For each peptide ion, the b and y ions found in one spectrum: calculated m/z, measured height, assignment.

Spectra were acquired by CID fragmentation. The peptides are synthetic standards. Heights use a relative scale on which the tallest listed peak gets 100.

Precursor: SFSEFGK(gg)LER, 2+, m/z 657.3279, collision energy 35
mz = 235.108 relInt = 9 id = b2
mz = 304.162 relInt = 36 id = y2
mz = 322.140 relInt = 6 id = b3
mz = 358.706 relInt = 3 id = y5^2
mz = 417.246 relInt = 44 id = y3
mz = 432.240 relInt = 14 id = y6^2
mz = 451.182 relInt = 7 id = b4
mz = 496.762 relInt = 5 id = y7^2
mz = 540.278 relInt = 100 id = y8^2
mz = 570.272 relInt = 8 id = b9^2
mz = 598.251 relInt = 11 id = b5
mz = 613.812 relInt = 9 id = y9^2
mz = 716.405 relInt = 77 id = y5
mz = 863.473 relInt = 52 id = y6
mz = 897.410 relInt = 17 id = b7
mz = 992.516 relInt = 26 id = y7
mz = 1010.494 relInt = 12 id = b8
mz = 1079.548 relInt = 35 id = y8
mz = 1139.537 relInt = 14 id = b9

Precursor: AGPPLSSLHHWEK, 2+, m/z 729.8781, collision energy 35
mz = 276.155 relInt = 1 id = y2
mz = 436.255 relInt = 3 id = b5
mz = 462.235 relInt = 9 id = y3
mz = 523.287 relInt = 2 id = b6
mz = 592.304 relInt = 8 id = b11^2
mz = 599.294 relInt = 11 id = y4
mz = 617.322 relInt = 3 id = y10^2
mz = 656.825 relInt = 32 id = b12^2
mz = 665.849 relInt = 100 id = y11^2
mz = 694.359 relInt = 9 id = y12^2
mz = 736.353 relInt = 3 id = y5
mz = 849.437 relInt = 4 id = y6
mz = 860.462 relInt = 10 id = b9
mz = 936.469 relInt = 10 id = y7
mz = 997.521 relInt = 12 id = b10
mz = 1023.501 relInt = 11 id = y8
mz = 1136.585 relInt = 2 id = y9
mz = 1183.601 relInt = 7 id = b11
mz = 1233.637 relInt = 11 id = y10
mz = 1312.643 relInt = 4 id = b12

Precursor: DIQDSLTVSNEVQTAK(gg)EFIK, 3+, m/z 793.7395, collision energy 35
mz = 229.118 relInt = 2 id = b2
mz = 357.177 relInt = 6 id = b3
mz = 389.727 relInt = 1 id = y5^2
mz = 407.265 relInt = 2 id = y3
mz = 472.204 relInt = 4 id = b4
mz = 475.769 relInt = 4 id = y7^2
mz = 536.308 relInt = 3 id = y4
mz = 539.798 relInt = 3 id = y8^2
mz = 559.236 relInt = 7 id = b5
mz = 589.332 relInt = 4 id = y9^2
mz = 653.854 relInt = 13 id = y10^2
mz = 672.320 relInt = 8 id = b6
mz = 710.875 relInt = 13 id = y11^2
mz = 754.391 relInt = 67 id = y12^2
mz = 773.368 relInt = 9 id = b7
mz = 778.446 relInt = 7 id = y5
mz = 803.925 relInt = 9 id = y13^2
mz = 849.483 relInt = 4 id = y6
mz = 854.449 relInt = 100 id = y14^2
mz = 872.436 relInt = 4 id = b8
mz = 910.991 relInt = 15 id = y15^2
mz = 922.455 relInt = 1 id = b16^2
mz = 950.531 relInt = 5 id = y7
mz = 954.507 relInt = 21 id = y16^2
mz = 959.468 relInt = 3 id = b9
mz = 986.977 relInt = 2 id = b17^2
mz = 1012.021 relInt = 44 id = y17^2
mz = 1060.511 relInt = 2 id = b18^2
mz = 1073.511 relInt = 1 id = b10
mz = 1076.050 relInt = 27 id = y18^2
mz = 1078.589 relInt = 5 id = y8
mz = 1117.053 relInt = 2 id = b19^2
mz = 1177.658 relInt = 2 id = y9
mz = 1301.622 relInt = 1 id = b12